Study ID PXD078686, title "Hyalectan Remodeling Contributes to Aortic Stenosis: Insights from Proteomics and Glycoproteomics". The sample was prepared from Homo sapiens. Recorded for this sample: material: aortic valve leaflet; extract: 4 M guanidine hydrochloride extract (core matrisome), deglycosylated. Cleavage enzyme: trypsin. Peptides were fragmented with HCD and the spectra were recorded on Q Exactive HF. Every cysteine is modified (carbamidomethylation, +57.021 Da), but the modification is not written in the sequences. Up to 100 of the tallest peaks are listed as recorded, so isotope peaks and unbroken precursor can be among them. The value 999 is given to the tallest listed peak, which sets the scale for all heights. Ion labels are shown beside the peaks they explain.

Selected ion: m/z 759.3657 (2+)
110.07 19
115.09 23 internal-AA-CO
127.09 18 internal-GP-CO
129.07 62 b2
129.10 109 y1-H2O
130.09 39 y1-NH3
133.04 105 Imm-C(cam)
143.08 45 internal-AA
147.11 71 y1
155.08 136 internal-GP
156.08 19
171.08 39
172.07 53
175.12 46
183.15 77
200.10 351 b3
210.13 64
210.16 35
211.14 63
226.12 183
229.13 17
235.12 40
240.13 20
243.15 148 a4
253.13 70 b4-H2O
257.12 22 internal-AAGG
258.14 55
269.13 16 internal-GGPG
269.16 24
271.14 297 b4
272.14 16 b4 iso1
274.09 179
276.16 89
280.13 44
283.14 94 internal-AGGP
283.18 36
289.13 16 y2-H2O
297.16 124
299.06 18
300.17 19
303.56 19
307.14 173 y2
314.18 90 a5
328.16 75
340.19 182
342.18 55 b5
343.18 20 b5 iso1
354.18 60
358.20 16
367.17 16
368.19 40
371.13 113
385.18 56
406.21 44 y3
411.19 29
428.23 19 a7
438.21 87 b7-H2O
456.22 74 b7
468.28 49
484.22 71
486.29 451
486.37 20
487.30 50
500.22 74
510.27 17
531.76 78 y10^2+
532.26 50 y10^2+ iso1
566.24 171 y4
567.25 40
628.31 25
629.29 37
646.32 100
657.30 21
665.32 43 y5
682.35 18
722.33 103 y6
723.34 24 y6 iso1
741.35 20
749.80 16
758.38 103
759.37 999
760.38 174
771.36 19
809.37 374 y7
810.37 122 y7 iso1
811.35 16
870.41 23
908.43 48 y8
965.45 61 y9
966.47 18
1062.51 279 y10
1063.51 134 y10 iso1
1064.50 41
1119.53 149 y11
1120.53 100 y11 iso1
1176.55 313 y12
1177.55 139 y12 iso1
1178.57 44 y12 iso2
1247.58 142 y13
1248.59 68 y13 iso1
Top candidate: AGAAAGGPGVSGVCVCK (0.99)
Modified residues: only the fixed ones | Precursor mass error: +2.8 ppm | Backbone bonds with an ion: 15 of 16 | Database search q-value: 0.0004 | Source protein: Insulin-like growth factor-binding protein 7 (IGFBP7, Q16270) | Protein positions: 98-114 | Species: Homo sapiens | Neutral mass: 1516.717 Da | Residues whose order the peaks leave open: A1-G2